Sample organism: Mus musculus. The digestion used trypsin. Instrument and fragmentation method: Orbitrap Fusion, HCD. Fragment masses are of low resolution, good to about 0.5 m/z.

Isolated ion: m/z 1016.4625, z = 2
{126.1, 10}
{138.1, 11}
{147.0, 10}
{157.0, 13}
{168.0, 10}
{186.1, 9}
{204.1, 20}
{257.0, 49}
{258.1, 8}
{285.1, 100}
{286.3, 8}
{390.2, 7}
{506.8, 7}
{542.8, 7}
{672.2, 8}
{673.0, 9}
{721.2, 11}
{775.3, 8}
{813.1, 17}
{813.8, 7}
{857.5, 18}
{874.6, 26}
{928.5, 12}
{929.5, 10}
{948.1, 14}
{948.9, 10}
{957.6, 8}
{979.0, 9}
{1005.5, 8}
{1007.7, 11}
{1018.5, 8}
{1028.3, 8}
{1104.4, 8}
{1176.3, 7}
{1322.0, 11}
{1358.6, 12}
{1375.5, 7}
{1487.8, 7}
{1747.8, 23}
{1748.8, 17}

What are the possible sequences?
HFPYEESDVAGGAGPQSQR (almost certain, 99%)

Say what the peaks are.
[(390.2, "y(3) +SQR"), (672.2, "y(6) +GPQ"), (857.5, "y(9) +GGA"), (928.5, "y(10) +A"), (1358.6, "y(14)"), (1487.8, "y(15) +E"), (1747.8, "y(17) +PY"), (874.6, "y(17)^2"), (948.1, "y(18)^2 +F"), (285.1, "b(2) +HF"), (1005.5, "b(8)"), (1104.4, "b(9) +V"), (157.0, "y(1)-H2O"), (257.0, "a(2)"), (775.3, "a(6)"), (1007.7, "p-H2O^2"), (1748.8, "y(17) iso1")]

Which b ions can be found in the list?
b2, b8 and b9.

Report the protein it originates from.
Myotubularin-related protein 13 (Sbf2, E9PXF8), residues 1626 to 1644.